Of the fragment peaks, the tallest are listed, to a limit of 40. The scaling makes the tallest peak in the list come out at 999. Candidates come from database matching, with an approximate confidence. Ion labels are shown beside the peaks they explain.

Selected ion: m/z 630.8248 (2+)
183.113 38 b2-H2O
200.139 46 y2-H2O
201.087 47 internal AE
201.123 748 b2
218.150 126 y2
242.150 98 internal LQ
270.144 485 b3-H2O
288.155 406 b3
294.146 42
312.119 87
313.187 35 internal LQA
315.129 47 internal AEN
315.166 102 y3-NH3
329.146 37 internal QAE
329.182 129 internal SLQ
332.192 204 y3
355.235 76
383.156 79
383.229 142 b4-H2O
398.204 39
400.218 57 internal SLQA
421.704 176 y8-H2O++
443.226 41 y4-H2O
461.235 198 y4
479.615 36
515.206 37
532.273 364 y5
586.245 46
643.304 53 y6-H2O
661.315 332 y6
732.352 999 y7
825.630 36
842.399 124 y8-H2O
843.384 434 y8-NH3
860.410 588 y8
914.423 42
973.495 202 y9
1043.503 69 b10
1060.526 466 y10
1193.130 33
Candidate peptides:
1. SLSLQAEAENAK - 99%
PTMs: none; Formula: C52H89N15O21; Theoretical neutral mass: 1259.6357 Da; Matched intensity: 92%; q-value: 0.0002; Source protein: Outer membrane efflux protein, putative (CT0758, Q8KED1); Protein positions: 298-309; Measured neutral mass: 1259.635 Da; Stretches of unproven order: S1-L2, A11-K12

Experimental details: organism=Chlorobaculum tepidum TLS. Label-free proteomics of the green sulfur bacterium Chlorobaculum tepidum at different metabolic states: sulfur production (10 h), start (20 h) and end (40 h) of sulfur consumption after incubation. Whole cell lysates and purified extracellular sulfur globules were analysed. Sample conditions: material: extracellular sulfur globules; time: 20 hours post incubation. Proteins were cut into peptides with trypsin. For these spectra the fragmentation method was HCD.